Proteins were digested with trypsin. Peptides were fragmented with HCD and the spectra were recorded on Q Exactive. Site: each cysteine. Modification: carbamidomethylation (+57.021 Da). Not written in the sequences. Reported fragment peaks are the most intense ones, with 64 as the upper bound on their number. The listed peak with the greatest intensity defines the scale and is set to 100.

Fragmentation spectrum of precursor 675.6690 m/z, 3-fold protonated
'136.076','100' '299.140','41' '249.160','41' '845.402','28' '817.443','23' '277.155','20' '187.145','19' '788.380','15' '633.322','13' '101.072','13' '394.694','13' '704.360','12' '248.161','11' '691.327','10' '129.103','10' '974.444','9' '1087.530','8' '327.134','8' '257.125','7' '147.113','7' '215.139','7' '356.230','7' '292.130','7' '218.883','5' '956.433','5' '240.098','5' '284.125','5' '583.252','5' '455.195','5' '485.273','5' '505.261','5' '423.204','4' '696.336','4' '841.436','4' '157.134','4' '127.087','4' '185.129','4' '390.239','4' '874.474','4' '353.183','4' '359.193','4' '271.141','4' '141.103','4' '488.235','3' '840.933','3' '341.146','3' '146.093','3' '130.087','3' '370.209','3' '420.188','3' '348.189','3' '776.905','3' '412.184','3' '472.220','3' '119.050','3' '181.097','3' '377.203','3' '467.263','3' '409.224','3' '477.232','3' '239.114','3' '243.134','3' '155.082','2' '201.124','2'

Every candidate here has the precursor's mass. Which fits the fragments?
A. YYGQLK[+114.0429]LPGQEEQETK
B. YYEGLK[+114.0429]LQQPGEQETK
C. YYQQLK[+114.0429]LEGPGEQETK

YYQQLK[+114.0429]LEGPGEQETK, labeled C.

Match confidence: almost certain
Identified fragments:
mz,ion
136.076,Y immonium
299.140,a2
845.402,y8
788.380,y7
101.072,Q immonium
394.694,y7++
248.161,y2
691.327,y6
129.103,y1-H2O
974.444,y9
1087.530,y10
327.134,b2
257.125,int(QQ)
147.113,y1
215.139,int(LE-CO)
356.230,int(LK[+114.0429])
292.130,int(YQ)
956.433,y9-H2O
284.125,int(EGP)
583.252,b4
455.195,b3
485.273,int(K[+114.0429]LE)
505.261,y4
423.204,y8++
696.336,b5
841.436,y14-H2O++ 13C
127.087,int(GP-CO)
359.193,y3-H2O
488.235,y4-NH3
840.933,y14-H2O++
341.146,int(EGPG)
130.087,y1-NH3
370.209,int(QQL)
420.188,int(YQQ)
776.905,y13-H2O++
412.184,int(PGEQ)
377.203,y3
467.263,int(K[+114.0429]LE-H2O)
243.134,int(LE)
155.082,int(GP)